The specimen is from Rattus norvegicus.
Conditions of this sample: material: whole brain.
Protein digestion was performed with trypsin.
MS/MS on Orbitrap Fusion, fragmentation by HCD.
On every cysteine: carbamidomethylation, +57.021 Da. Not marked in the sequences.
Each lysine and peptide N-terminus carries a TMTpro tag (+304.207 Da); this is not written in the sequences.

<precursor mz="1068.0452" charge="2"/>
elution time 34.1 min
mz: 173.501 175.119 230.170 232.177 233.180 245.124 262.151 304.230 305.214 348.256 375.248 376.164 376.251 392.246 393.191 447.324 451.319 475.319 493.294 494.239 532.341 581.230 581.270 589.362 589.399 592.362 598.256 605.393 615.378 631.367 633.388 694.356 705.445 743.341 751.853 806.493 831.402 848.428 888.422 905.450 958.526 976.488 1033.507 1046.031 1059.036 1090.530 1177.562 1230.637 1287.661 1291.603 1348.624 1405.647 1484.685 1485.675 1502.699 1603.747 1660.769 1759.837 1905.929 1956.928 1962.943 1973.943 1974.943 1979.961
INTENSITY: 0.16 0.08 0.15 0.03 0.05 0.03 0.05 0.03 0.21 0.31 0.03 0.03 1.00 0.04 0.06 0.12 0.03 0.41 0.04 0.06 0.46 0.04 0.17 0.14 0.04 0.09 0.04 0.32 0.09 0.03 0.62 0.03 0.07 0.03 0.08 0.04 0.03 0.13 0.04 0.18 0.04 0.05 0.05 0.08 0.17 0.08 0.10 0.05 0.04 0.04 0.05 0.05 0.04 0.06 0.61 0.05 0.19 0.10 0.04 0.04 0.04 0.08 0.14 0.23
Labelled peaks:
m/z 175.119: y1
m/z 262.151: y2
m/z 393.191: y3
m/z 494.239: y4
m/z 581.270: y5
m/z 694.356: y6
m/z 848.428: y8
m/z 905.450: y9
m/z 976.488: y10
m/z 1033.507: y11
m/z 1090.530: y12
m/z 1177.562: y13
m/z 1291.603: y14
m/z 1348.624: y15
m/z 1405.647: y16
m/z 1502.699: y17
m/z 751.853: y17²⁺
m/z 1603.747: y18
m/z 1660.769: y19
m/z 1759.837: y20
m/z 376.251: b1
m/z 475.319: b2
m/z 532.341: b3
m/z 633.388: b4
m/z 958.526: b8
m/z 1230.637: b12
m/z 1287.661: b13
m/z 245.124: y2-NH3
m/z 376.164: y3-NH3
m/z 831.402: y8-NH3
m/z 888.422: y9-NH3
m/z 1484.685: y17-H2O
m/z 1485.675: y17-NH3
m/z 743.341: y17-NH3²⁺
m/z 615.378: b4-H2O
m/z 348.256: a1
m/z 447.324: a2
m/z 605.393: a4
m/z 1059.036: precursor-H2O²⁺
m/z 305.214: cleaved tag
Possible peptides:
#1 AVGTPGGNSGGAGPGISTMSR, confident, 99%
Formula: C81[13C]7H148N26[15N]2O31S
Precursor mass error: -0.1 ppm
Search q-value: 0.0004
Observed mass: 2134.076 Da
Stretches of unproven order: P14-G15